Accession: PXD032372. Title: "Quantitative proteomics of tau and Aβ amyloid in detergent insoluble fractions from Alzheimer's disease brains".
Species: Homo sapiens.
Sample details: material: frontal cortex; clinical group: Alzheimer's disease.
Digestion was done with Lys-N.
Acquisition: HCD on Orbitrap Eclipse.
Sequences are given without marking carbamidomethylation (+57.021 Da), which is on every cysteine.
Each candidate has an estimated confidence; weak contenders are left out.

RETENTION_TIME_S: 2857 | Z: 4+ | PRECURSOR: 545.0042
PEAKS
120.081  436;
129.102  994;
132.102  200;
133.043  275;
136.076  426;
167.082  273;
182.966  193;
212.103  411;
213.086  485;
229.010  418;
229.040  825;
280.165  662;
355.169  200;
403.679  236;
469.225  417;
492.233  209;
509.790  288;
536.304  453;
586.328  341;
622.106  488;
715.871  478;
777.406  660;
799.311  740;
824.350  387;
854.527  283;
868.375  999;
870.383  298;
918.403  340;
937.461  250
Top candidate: KKYEDICPSTHNM[Oxidation]DVPNI (prob. 90%)
Chemical formula: C92H145N25O32S2 | Explained intensity: 34% | Cleavages seen: 5 of 17 | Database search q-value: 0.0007 | Neutral mass: 2175.988 Da | Residues whose order the peaks leave open: Y3-I6, P8-D14, V15-N17
Peak labels: {"129.102": "b2(2+)", "132.102": "y1", "133.043": "immonium C(cam)", "136.076": "immonium Y", "469.225": "b7(2+)", "777.406": "b6", "868.375": "b14(2+)", "870.383": "y15-18(2+)"}